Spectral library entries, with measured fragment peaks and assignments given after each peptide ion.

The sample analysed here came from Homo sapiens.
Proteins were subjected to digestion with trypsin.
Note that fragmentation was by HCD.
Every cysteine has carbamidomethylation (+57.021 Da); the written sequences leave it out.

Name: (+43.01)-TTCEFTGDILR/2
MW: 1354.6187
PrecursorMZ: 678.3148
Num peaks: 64
110.071 6
113.071 9
120.081 9 imm(F)
129.102 13
130.086 7
131.081 50
133.043 37 imm(C(cam))
136.076 22
141.066 8
147.113 9
155.081 13
156.077 5
157.061 17
173.092 24
175.119 51 y1
182.093 7
183.077 5
186.124 5
199.072 6
200.103 20
201.087 25
202.082 7
210.087 9
218.113 26 a2
228.098 18 b2-H2O
228.134 16
245.125 5
246.108 24 b2
246.126 9
248.069 9
262.086 10 internal-TC
271.177 8 y2-NH3
274.104 6 internal-TGD
286.104 6
286.141 5 internal-GDI
288.203 15 y2
290.080 30 internal-CE
361.118 5
371.103 6
377.112 7
387.188 5 internal-TGDI
388.129 7 b3-H2O
389.216 6
401.286 57 y3
421.172 7 internal-FTGD
437.149 8 internal-CEF
444.172 8
516.313 8 y4
535.183 6 b4
573.335 42 y5
630.358 6
674.382 63 y6
731.406 6
821.450 90 y7
866.402 8
878.475 6
932.481 17 y8-H2O
950.493 62 y8
1018.496 6
1093.499 6 y9-NH3
1110.523 100 y9
1167.545 5
1179.542 8
1197.554 50
Match confidence: 99%

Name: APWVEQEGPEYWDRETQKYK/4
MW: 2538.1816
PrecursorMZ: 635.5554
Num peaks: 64
101.071 16 imm(Q)
102.055 44 imm(E)
120.081 48
129.102 32 y1-H2O
136.076 99 imm(Y)
143.118 19
147.113 15 y1
159.091 23 imm(W)
169.133 14
171.112 14
175.119 18
199.107 14
199.180 18
200.139 40
217.082 23
217.137 29
227.102 23
228.133 13
241.082 14
244.092 14
245.132 23
258.086 12
284.197 43
295.110 14
310.176 23 y2
332.109 31
355.176 24 b3
383.209 15 internal-PWV
420.219 19
426.250 15 a4
454.245 35 b4
467.177 13
495.170 17
503.293 43
526.745 84
542.261 15
548.266 59 y12³⁺
567.270 14 y13³⁺
583.288 39 b5
600.314 18
608.256 20
619.287 37
627.317 41 y9²⁺
632.337 50
687.763 48
708.849 69 y10²⁺
711.345 47 b6
723.279 14
749.333 12
753.284 46
764.364 31 y11-H2O²⁺
773.370 47 y11²⁺
795.399 75
809.825 18
821.896 100 y12²⁺
823.391 25 y19³⁺
843.376 14
850.406 67 y13²⁺
850.908 83 y13²⁺ isotope
897.409 25 b8
914.924 19 y14²⁺
955.429 33
1041.449 31
1052.482 54
Match confidence: 99%